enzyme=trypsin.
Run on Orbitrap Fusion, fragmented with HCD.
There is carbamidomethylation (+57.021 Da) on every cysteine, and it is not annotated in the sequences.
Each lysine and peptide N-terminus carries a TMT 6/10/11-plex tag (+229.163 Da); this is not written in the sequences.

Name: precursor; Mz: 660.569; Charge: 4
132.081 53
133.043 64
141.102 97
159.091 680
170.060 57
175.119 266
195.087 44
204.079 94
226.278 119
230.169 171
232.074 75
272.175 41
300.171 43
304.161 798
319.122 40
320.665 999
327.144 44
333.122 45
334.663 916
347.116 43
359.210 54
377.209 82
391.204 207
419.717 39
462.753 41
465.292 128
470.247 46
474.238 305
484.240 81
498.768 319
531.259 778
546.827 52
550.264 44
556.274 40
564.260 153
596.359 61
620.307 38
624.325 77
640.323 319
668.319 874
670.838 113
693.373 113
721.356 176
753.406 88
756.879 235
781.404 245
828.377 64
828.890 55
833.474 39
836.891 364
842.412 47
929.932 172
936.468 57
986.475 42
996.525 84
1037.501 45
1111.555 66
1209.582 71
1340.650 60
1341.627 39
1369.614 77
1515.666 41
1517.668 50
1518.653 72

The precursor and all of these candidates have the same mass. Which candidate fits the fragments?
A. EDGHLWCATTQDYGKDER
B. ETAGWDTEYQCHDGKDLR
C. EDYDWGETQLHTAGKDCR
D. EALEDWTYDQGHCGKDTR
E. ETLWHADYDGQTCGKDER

A, i.e. EDGHLWCATTQDYGKDER.

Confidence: 99%
Peak labels: 334.663: b4^2+, 668.319: b4, 304.161: y2, 531.259: b3, 159.091: W immonium, 836.891: y12^2+, 498.768: y6^2+, 640.323: a4, 474.238: b2, 175.119: y1, 781.404: b5, 756.879: y11^2+, 391.204: b5^2+, 721.356: y10^2+, 929.932: y13^2+, 230.169: intact tag, 564.260: b7^2+, 670.838: y9^2+, 693.373: internal-DYGK, 204.079: internal-CA-CO, 753.406: a5, 996.525: y6, 484.240: b6^2+, 232.074: internal-CA, 1111.555: y7, 828.377: y12-NH3^2+, 133.043: C(cam) immonium, 1340.650: y9, 359.210: b1, 333.122: internal-CAT, 195.087: internal-GH, 300.171: internal-LW, 347.116: internal-WC, 986.475: y14^2+, 272.175: internal-LW-CO, 319.122: internal-WC-CO, 556.274: y7^2+, 833.474: y5, 620.307: y8^2+